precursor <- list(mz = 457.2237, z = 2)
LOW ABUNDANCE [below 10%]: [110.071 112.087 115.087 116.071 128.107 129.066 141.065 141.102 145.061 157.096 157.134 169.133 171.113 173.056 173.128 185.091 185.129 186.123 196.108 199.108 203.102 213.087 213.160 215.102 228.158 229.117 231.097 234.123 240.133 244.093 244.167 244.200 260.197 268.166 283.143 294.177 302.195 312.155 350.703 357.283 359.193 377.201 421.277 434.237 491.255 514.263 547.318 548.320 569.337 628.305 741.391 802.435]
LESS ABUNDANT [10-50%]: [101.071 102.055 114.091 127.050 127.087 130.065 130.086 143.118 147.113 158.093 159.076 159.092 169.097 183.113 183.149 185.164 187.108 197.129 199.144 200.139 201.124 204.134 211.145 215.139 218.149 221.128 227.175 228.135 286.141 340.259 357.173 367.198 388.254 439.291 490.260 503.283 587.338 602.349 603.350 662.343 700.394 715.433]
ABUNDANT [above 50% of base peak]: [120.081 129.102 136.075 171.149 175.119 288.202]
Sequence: GDLNFYGK [near certain]
Modified residues: none; Calculated monoisotopic mass: 912.4341 Da; Error: -1.4 ppm; Intensity explained: 23%; Cleavages seen: 6 of 7; Source protein: methylmalonate-semialdehyde dehydrogenase (CoA acylating) (PTTT1_LOCUS16600, A0A8J9S4K0); Position in protein: 496-503; Protein's organism: Phaeodactylum tricornutum; Observed mass: 912.433 Da; Order not shown by the fragments: G1-D2
Fragment assignments: 120.081: imm(F) | 129.102: y1-H2O+ | 130.086: y1-NH3+ | 136.075: imm(Y) | 145.061: a2+ | 147.113: y1+ | 173.056: b2+ | 186.123: y2-H2O+ | 187.108: y2-NH3+ | 204.134: y2+ | 286.141: b3+ | 367.198: y3+ | 514.263: y4+ | 628.305: y5+ | 741.391: y6+

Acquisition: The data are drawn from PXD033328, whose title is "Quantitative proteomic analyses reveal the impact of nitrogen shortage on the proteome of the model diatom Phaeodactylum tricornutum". The biological source of the sample is Phaeodactylum tricornutum. 20 µg protein stacked in NuPAGE gel, in-gel trypsin digestion, tip-based strong cation exchange into 4 fractions, C18 desalting; nanoLC (Reprosil C18, 140 min gradient) on Q Exactive HF, data-dependent MS/MS. Sample details: strain: Pt1 CCMP2561; material: cells; time: 7 days. Proteins were subjected to digestion with trypsin. Peptides were fragmented with HCD and the spectra were recorded on Q Exactive HF.